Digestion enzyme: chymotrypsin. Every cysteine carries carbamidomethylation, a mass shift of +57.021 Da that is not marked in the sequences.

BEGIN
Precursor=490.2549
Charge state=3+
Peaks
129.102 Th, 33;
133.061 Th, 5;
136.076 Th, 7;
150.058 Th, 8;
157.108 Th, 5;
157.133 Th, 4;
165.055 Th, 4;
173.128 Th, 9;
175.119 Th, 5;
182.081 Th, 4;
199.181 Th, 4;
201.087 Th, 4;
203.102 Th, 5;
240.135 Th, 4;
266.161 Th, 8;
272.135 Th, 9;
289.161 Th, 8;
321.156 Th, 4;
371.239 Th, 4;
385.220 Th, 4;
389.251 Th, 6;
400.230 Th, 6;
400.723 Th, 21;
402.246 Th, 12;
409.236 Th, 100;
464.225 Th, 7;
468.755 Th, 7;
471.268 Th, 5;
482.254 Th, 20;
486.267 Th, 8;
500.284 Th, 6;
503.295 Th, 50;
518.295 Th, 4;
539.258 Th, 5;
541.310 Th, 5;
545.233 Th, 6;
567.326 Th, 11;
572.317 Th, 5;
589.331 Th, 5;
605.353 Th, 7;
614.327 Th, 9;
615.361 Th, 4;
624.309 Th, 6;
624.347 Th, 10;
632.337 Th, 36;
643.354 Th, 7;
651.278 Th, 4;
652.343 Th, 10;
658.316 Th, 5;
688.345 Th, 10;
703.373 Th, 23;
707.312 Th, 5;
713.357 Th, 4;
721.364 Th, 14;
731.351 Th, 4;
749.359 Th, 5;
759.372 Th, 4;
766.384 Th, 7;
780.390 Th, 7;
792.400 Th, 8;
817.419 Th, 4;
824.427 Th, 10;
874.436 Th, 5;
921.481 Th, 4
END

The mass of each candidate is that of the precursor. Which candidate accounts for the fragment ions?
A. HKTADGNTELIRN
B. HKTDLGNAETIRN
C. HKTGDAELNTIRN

Selected: B, HKTDLGNAETIRN. Matched b and y ions per candidate: 4 for A, 11 for B and 6 for C.

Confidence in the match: 99%
Interpreted peaks: y1 (133.061), b2 (266.161), y2-17 (272.135), y2 (289.161), TIR internal (371.239), y3-17 (385.220), y3 (402.246), b4-18 (464.225), y4-17 (486.267), ETIR internal (500.284), y4 (503.295), y5-18 (614.327), a6 (624.347), y5 (632.337), b6 (652.343), y6 (703.373), b7-17 (749.359), b7 (766.384), y7 (817.419), y8 (874.436)